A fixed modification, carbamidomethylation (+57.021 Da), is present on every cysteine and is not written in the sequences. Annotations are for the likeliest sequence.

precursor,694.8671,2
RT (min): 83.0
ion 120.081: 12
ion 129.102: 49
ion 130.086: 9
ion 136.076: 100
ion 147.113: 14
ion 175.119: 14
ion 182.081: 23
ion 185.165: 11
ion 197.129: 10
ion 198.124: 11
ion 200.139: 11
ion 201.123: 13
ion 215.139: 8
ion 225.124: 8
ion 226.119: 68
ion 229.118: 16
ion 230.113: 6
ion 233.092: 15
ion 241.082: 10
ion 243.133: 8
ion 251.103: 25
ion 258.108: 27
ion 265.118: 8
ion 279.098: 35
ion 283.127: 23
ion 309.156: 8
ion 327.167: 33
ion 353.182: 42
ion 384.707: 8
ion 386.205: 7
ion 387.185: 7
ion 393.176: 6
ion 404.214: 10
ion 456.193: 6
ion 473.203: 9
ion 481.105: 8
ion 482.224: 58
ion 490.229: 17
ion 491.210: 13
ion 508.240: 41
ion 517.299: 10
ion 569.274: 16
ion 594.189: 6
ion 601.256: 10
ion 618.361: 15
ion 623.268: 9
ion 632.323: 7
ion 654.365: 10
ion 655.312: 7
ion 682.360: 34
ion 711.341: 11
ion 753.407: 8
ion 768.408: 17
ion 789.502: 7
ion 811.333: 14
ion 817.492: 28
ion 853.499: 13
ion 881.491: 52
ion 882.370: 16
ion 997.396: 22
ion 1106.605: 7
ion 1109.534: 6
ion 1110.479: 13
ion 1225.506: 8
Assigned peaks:
y1 +Y 182.081
y2 +T 283.127
y4 +PQ 508.240
b2 +KA 200.139
b8 768.408
b8++ 384.707
b9 +L 881.491
b11 +PQ 1106.605
y2-H2O 265.118
y3-H2O 393.176
y4-H2O 490.229
y4-NH3 491.210
b9-CH4SO 817.492
a9 853.499
int APG 226.119
int PGGP 309.156
int PQT 327.167
int PGGPM[Oxidation] 456.193
int PGGPM[Oxidation]L 569.274
Y immonium 136.076
Rank 1: KAPGGPM[Oxidation]LLPQTY (90%); or KAP[Oxidation]GGPMLLPQTY (5%)
Same sequence; the site is what is uncertain.
Modifications: oxidation on M7
Theoretical neutral mass: 1387.7170 Da
Bonds covered: 5 of 12
From protein: Spliceosome associated factor 3, U4/U6 recycling protein (SART3, Q15020)
Protein positions: 891-903
Protein's organism: Homo sapiens
Peptide ends: one end was not made by the enzyme

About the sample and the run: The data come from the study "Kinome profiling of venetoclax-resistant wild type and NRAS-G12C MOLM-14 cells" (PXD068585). Sample organism: Homo sapiens. Sample conditions: strain: MOLM-14; material: cells; genotype: NRAS G12C; extract: multiplexed kinase inhibitor bead enrichment. The digest was prepared with trypsin. Instrument: Q Exactive HF; fragmentation: HCD.